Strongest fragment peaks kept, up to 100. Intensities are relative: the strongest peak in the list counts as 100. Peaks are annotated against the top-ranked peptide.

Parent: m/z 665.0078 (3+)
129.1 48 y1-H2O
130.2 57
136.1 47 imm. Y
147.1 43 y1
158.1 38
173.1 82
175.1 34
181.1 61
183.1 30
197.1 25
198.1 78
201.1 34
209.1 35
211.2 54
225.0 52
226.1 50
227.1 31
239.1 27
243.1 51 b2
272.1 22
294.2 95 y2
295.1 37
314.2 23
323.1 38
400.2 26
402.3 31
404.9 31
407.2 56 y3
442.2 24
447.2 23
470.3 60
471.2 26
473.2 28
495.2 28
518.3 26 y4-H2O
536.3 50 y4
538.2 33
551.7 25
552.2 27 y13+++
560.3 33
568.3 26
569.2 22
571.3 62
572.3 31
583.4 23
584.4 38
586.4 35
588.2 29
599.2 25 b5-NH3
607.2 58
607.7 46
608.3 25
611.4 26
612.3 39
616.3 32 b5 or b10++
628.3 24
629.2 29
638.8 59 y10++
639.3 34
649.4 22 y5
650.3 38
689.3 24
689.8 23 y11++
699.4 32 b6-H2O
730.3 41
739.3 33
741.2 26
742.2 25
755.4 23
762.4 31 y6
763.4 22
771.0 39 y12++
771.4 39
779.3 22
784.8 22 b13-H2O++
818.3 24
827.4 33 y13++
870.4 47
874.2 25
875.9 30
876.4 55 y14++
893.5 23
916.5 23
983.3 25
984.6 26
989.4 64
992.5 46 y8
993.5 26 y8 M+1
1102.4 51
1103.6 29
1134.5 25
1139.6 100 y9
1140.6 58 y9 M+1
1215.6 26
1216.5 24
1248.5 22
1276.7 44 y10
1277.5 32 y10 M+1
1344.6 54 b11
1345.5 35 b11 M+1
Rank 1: QNPLYTHFDDIIEIFK, 0.99
PTMs: none
Chemical formula: C94H137N21O27
Theoretical neutral mass: 1991.9993 Da
Precursor error: +1.1 ppm
Explained intensity: 33%
Neutral mass: 1992.002 Da
Stretches of unproven order: Q1-N2

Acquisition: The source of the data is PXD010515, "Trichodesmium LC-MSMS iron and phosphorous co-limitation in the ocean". The sample comes from Trichodesmium erythraeum IMS101. The sample: strain: IMS101. The proteins underwent trypsin digestion. Spectra from Orbitrap Fusion. Fragments were measured at unit resolution, so match them within 0.5 m/z.